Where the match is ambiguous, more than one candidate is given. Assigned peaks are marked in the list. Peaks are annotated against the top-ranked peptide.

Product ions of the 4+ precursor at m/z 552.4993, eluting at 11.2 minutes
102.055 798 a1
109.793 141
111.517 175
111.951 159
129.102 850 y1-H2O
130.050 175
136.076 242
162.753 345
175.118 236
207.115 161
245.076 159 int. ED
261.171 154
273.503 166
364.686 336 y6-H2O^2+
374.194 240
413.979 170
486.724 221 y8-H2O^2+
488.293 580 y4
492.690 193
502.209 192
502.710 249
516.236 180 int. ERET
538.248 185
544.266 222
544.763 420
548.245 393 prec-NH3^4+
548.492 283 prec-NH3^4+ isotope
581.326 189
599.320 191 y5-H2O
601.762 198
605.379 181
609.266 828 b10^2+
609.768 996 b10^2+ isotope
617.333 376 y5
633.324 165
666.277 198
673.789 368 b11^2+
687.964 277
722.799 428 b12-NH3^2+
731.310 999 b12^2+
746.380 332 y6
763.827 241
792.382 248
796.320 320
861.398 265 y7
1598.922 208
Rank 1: ERMERETNGNEDEEGRQK (confidence 0.90)
PTMs: none; Formula: C84H139N31O37S; Calculated monoisotopic mass: 2205.9669 Da; Precursor error: +0.5 ppm; Intensity explained: 59%; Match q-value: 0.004; Protein match: Probable ATP-dependent RNA helicase DDX23 (DDX23, Q9BUQ8); Precursor neutral mass: 2205.968 Da

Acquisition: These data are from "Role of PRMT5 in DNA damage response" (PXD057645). Sample organism: Homo sapiens. The study examines PRMT5, a symmetric arginine dimethyltransferase, and its interacting nuclear and mitochondrial proteins in human cells, and evaluates arginine methylation of these partners. Peptides were generated by digestion with trypsin. Fragmentation was carried out by HCD, with Orbitrap Exploris 240 as the instrument.